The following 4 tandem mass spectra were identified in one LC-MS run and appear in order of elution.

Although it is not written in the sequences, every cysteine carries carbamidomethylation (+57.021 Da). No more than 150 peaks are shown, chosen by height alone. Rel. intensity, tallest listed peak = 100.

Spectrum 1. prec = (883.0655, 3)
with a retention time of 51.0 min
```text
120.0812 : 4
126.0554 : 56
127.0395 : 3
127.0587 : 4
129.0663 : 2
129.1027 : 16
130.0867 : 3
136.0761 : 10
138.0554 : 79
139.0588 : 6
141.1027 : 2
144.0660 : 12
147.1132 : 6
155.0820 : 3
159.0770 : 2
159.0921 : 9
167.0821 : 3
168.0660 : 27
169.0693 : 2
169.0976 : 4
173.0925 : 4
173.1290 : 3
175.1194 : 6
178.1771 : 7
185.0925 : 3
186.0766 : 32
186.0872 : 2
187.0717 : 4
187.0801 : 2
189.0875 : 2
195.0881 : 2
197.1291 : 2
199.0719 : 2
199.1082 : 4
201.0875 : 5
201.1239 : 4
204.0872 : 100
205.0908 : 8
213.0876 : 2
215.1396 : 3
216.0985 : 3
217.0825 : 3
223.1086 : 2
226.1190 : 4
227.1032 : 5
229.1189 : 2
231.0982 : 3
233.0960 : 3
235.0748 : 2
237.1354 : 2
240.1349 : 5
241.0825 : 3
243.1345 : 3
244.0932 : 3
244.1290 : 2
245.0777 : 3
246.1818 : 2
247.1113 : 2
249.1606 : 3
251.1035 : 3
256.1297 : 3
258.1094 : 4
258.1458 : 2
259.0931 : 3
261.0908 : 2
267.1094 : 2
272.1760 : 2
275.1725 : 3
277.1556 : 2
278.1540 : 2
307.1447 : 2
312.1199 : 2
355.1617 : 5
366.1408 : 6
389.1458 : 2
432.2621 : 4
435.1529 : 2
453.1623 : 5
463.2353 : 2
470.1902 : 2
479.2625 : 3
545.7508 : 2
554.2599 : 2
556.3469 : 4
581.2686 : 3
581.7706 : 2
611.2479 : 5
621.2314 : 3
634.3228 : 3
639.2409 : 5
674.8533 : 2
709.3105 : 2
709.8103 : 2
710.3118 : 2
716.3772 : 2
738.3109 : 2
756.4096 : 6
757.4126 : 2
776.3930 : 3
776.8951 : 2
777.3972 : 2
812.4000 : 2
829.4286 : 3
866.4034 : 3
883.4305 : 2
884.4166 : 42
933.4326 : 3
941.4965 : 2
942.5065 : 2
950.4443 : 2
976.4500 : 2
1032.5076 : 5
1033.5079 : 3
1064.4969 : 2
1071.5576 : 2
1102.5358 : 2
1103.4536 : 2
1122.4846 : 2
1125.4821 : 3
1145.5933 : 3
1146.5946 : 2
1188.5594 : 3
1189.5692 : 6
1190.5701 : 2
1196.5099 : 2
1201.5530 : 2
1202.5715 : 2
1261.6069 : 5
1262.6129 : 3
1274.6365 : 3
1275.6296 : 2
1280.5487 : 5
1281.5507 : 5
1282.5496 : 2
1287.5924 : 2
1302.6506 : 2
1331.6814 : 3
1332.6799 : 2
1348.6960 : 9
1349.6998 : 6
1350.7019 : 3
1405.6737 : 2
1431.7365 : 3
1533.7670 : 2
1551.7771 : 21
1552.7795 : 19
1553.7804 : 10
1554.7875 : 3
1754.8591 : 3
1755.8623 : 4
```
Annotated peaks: 129.1027 y1-H2O; 130.0867 y1-NH3; 136.0761 Y immonium; 138.0554 HexNAc fragment; 139.0588 HexNAc fragment isotope; 144.0660 HexNAc fragment; 147.1132 y1; 168.0660 HexNAc-2H2O; 169.0693 HexNAc-2H2O isotope; 186.0766 HexNAc-H2O; 187.0801 HexNAc-H2O isotope; 197.1291 int(TL-H2O); 199.0719 b2-NH3; 204.0872 HexNAc; 205.0908 HexNAc isotope; 215.1396 int(TL); 216.0985 b2; 233.0960 int(EM-CO); 237.1354 int(HV); 243.1345 int(IE); 261.0908 int(EM); 278.1540 y2; 366.1408 HexHexNAc; 479.2625 int(HVIE); 674.8533 Y0++; 756.4096 y6; 757.4126 y6 isotope; 776.3930 Y1++; 776.8951 Y1++ isotope; 777.3972 Y1++ 2nd isotope; 829.4286 b7; 942.5065 b8; 1348.6960 Y0; 1349.6998 Y0 isotope; 1350.7019 Y0 2nd isotope; 1551.7771 Y1; 1552.7795 Y1 isotope; 1553.7804 Y1 2nd isotope; 1554.7875 Y1 3rd isotope; 1754.8591 Y2; 1755.8623 Y2 isotope
Match: TN[Glycan:HexNAc4Hex3]YTLHVIEMK, 90%

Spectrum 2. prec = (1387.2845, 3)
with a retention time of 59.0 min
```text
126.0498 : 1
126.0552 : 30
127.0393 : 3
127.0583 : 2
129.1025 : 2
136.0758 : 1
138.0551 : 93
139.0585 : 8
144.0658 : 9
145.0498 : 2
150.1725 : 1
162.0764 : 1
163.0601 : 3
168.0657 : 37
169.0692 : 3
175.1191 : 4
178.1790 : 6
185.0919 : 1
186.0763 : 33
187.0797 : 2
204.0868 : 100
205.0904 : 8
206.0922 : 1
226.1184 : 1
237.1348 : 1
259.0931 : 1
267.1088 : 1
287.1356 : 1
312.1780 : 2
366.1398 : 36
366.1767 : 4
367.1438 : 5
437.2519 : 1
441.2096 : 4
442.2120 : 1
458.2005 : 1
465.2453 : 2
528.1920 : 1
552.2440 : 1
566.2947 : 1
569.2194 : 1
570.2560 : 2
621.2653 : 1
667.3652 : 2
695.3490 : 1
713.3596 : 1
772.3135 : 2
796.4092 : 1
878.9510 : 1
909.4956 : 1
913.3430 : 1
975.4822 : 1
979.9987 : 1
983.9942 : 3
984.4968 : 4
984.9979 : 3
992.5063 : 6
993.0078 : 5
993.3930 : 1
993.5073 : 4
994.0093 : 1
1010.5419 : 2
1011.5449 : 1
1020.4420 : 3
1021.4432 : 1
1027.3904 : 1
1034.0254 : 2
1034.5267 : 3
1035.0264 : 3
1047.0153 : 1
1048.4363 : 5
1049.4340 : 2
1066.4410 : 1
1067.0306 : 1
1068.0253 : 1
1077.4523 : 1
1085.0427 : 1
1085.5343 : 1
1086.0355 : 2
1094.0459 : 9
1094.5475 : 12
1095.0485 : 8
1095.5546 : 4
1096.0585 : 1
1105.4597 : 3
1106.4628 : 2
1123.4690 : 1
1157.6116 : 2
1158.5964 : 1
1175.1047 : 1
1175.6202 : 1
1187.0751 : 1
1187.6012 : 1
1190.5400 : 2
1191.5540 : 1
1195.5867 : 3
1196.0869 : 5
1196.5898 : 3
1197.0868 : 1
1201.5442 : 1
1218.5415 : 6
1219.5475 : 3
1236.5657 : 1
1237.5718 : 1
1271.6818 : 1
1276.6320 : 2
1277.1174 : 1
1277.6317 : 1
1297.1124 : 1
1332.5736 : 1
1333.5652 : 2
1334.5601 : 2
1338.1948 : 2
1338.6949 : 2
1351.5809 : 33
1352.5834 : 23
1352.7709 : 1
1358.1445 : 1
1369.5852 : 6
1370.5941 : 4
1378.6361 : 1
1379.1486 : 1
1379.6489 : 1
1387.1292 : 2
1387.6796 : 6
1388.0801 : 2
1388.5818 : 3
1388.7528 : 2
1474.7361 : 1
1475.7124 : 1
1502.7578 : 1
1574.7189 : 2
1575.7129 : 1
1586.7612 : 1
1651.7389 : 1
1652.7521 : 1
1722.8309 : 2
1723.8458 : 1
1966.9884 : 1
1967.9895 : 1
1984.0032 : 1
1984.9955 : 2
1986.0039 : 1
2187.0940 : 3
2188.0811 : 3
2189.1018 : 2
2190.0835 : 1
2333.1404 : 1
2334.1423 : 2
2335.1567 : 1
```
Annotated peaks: 138.0551 HexNAc fragment; 139.0585 HexNAc fragment isotope; 144.0658 HexNAc fragment; 168.0657 HexNAc-2H2O; 169.0692 HexNAc-2H2O isotope; 175.1191 y1; 186.0763 HexNAc-H2O; 187.0797 HexNAc-H2O isotope; 204.0868 HexNAc; 205.0904 HexNAc isotope; 206.0922 HexNAc 2nd isotope; 237.1348 int(HV); 267.1088 int(EH); 312.1780 y2; 366.1398 HexHexNAc; 366.1767 b3; 367.1438 HexHexNAc isotope; 437.2519 a4; 465.2453 b4; 528.1920 Hex2HexNAc; 566.2947 b5; 667.3652 y5; 796.4092 y6; 909.4956 y7; 992.5063 Y0++; 993.0078 Y0++ isotope; 993.5073 Y0++ 2nd isotope; 994.0093 Y0++ 3rd isotope; 1010.5419 y8; 1011.5449 y8 isotope; 1094.0459 Y1++; 1094.5475 Y1++ isotope; 1095.0485 Y1++ 2nd isotope; 1095.5546 Y1++ 3rd isotope; 1157.6116 y9; 1195.5867 Y2++; 1196.0869 Y2++ isotope; 1196.5898 Y2++ 2nd isotope; 1197.0868 Y2++ 3rd isotope; 1502.7578 y12-NH3; 1984.0032 Y0; 1984.9955 Y0 isotope; 1986.0039 Y0 2nd isotope; 2187.0940 Y1; 2188.0811 Y1 isotope; 2189.1018 Y1 2nd isotope; 2333.1404 Y1+Fuc; 2334.1423 Y1+Fuc isotope; 2335.1567 Y1+Fuc 2nd isotope
Match: VEHVTFNFTLENQIHR, glycosylated (about 2175 Da of glycan, composition uncertain), taking the precursor as the M+1 isotope peak, 90%

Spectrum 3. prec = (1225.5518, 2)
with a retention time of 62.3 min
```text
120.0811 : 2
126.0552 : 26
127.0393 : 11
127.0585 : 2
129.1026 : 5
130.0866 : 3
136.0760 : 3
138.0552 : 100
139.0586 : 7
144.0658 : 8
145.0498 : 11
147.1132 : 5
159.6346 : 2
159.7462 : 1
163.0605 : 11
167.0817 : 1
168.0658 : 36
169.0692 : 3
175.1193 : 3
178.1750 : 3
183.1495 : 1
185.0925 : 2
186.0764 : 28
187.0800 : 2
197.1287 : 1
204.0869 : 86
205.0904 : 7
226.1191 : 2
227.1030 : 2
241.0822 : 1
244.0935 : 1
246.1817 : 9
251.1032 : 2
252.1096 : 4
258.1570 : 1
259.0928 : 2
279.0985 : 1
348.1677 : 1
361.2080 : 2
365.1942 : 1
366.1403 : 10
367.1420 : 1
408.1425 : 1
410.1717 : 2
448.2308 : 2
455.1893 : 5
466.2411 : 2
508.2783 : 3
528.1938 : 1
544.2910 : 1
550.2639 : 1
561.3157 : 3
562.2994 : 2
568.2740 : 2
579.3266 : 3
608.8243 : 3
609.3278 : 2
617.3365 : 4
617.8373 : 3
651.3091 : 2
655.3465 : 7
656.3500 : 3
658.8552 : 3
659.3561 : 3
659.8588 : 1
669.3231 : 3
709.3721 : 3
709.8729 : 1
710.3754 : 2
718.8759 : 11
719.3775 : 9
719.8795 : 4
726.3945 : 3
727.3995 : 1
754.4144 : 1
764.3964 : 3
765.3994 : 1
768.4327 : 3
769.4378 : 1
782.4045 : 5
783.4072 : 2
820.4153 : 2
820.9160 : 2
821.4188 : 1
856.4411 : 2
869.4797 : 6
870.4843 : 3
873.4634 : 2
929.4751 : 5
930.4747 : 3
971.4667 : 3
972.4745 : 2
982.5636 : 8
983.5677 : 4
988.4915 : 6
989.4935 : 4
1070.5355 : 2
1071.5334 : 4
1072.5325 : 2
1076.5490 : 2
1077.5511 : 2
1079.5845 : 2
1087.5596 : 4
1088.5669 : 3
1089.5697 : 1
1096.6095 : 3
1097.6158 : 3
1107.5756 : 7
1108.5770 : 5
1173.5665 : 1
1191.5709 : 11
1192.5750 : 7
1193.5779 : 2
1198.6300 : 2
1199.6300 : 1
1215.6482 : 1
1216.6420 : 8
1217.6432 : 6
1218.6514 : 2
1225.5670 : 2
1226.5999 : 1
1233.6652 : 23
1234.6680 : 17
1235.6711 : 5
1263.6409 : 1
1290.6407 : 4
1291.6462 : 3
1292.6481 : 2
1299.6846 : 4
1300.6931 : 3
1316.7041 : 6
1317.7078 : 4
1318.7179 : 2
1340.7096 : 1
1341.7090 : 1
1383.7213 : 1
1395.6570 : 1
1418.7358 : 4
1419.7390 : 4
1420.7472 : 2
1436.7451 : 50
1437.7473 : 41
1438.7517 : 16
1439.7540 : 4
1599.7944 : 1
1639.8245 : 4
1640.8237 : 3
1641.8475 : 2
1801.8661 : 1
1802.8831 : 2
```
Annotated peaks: 120.0811 F immonium; 129.1026 y1-H2O; 130.0866 y1-NH3; 138.0552 HexNAc fragment; 139.0586 HexNAc fragment isotope; 144.0658 HexNAc fragment; 147.1132 y1; 168.0658 HexNAc-2H2O; 169.0692 HexNAc-2H2O isotope; 186.0764 HexNAc-H2O; 187.0800 HexNAc-H2O isotope; 204.0869 HexNAc; 205.0904 HexNAc isotope; 246.1817 y2; 252.1096 b2; 348.1677 b3-NH3; 361.2080 y3; 365.1942 b3; 366.1403 HexHexNAc; 367.1420 HexHexNAc isotope; 410.1717 int(FFD); 448.2308 b4-H2O; 466.2411 b4; 508.2783 y4; 528.1938 Hex2HexNAc; 561.3157 b5-H2O; 562.2994 b5-NH3; 579.3266 b5; 617.3365 Y0++; 617.8373 Y0++ isotope; 655.3465 y5; 656.3500 y5 isotope; 709.3721 b6-NH3; 710.3754 b6-NH3 isotope; 718.8759 Y1++; 719.3775 Y1++ isotope; 719.8795 Y1++ 2nd isotope; 726.3945 b6; 727.3995 b6 isotope; 768.4327 y6; 769.4378 y6 isotope; 820.4153 Y2++; 820.9160 Y2++ isotope; 821.4188 Y2++ 2nd isotope; 856.4411 b7-NH3; 869.4797 y7; 870.4843 y7 isotope; 873.4634 b7; 971.4667 b8-NH3; 972.4745 b8-NH3 isotope; 982.5636 y8; 983.5677 y8 isotope; 988.4915 b8; 989.4935 b8 isotope; 1070.5355 b9-NH3; 1079.5845 y9-NH3; 1087.5596 b9; 1088.5669 b9 isotope; 1089.5697 b9 2nd isotope; 1096.6095 y9; 1097.6158 y9 isotope; 1233.6652 Y0; 1234.6680 Y0 isotope; 1235.6711 Y0 2nd isotope; 1436.7451 Y1; 1437.7473 Y1 isotope; 1438.7517 Y1 2nd isotope; 1439.7540 Y1 3rd isotope; 1639.8245 Y2; 1640.8237 Y2 isotope; 1801.8661 Y3; 1802.8831 Y3 isotope
Match: HN[Glycan:HexNAc2Hex5]LTIFFDVK, 90%

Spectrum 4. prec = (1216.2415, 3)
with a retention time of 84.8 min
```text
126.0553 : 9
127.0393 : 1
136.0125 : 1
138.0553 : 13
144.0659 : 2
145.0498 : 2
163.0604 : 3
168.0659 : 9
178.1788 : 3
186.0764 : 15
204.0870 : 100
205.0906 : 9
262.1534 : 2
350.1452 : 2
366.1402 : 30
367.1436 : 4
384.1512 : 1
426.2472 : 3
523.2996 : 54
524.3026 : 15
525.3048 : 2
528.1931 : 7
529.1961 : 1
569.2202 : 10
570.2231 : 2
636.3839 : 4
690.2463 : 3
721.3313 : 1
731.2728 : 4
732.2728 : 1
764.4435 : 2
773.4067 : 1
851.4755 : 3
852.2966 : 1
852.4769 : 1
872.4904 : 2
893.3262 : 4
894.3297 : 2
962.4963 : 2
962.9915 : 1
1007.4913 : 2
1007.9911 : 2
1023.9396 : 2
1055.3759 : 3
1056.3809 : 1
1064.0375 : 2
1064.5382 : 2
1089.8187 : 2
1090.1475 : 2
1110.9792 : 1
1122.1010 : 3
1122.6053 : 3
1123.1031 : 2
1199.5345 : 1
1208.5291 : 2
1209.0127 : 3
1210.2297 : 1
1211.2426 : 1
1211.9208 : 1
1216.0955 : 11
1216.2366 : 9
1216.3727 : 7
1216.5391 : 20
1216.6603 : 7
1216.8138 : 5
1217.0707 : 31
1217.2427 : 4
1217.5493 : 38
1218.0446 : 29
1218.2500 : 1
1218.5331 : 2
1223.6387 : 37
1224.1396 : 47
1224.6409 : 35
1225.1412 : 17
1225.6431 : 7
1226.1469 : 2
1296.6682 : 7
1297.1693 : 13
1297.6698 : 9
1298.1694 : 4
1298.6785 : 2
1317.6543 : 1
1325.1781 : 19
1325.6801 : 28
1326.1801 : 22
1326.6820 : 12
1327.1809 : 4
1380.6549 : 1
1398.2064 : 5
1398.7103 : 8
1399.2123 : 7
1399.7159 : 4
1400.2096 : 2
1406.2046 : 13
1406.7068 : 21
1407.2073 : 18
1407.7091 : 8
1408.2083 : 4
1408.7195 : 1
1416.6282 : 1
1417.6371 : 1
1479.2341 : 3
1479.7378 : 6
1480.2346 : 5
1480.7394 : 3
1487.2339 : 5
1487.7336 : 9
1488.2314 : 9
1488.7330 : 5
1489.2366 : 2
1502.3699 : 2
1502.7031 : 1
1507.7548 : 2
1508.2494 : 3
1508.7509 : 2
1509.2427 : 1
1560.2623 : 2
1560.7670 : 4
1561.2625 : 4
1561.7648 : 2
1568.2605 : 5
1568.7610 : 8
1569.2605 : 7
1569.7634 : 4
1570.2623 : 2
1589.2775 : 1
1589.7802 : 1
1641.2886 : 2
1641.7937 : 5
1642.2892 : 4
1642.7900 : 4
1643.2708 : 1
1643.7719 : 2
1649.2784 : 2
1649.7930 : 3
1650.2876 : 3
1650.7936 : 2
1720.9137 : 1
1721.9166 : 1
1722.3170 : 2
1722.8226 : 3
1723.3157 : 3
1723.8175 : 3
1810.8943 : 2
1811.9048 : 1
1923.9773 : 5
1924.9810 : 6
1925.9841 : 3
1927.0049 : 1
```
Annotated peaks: 138.0553 HexNAc fragment; 144.0659 HexNAc fragment; 168.0659 HexNAc-2H2O; 186.0764 HexNAc-H2O; 204.0870 HexNAc; 205.0906 HexNAc isotope; 262.1534 y5++; 366.1402 HexHexNAc; 367.1436 HexHexNAc isotope; 426.2472 y4; 523.2996 y5; 524.3026 y5 isotope; 525.3048 y5 2nd isotope; 528.1931 Hex2HexNAc; 529.1961 Hex2HexNAc isotope; 636.3839 y6; 764.4435 y8; 851.4755 y9; 852.4769 y9 isotope; 1122.1010 Y0++; 1122.6053 Y0++ isotope; 1123.1031 Y0++ 2nd isotope; 1216.2366 parent+++; 1223.6387 Y1++; 1224.1396 Y1++ isotope; 1224.6409 Y1++ 2nd isotope; 1225.1412 Y1++ 3rd isotope; 1296.6682 Y1+Fuc++; 1297.1693 Y1+Fuc++ isotope; 1297.6698 Y1+Fuc++ 2nd isotope; 1298.1694 Y1+Fuc++ 3rd isotope; 1325.1781 Y2++; 1325.6801 Y2++ isotope; 1326.1801 Y2++ 2nd isotope; 1326.6820 Y2++ 3rd isotope; 1398.2064 Y2+Fuc++; 1398.7103 Y2+Fuc++ isotope; 1399.2123 Y2+Fuc++ 2nd isotope; 1399.7159 Y2+Fuc++ 3rd isotope; 1406.2046 Y3++; 1406.7068 Y3++ isotope; 1407.2073 Y3++ 2nd isotope; 1407.7091 Y3++ 3rd isotope; 1487.2339 Y4++; 1487.7336 Y4++ isotope; 1488.2314 Y4++ 2nd isotope; 1488.7330 Y4++ 3rd isotope; 1568.2605 Y5++; 1568.7610 Y5++ isotope; 1569.2605 Y5++ 2nd isotope; 1569.7634 Y5++ 3rd isotope
Match: IGPGEPLELLCN[Glycan:HexNAc3Hex4Fuc1]VSGALPPPGR, 90%

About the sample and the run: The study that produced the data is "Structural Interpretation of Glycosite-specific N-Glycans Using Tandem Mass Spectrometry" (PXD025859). Recorded for this sample: organism: Mus musculus; material: brain; treatment: sialidase. The protease here was trypsin. Fragmentation by HCD; spectra measured on Orbitrap Fusion Lumos.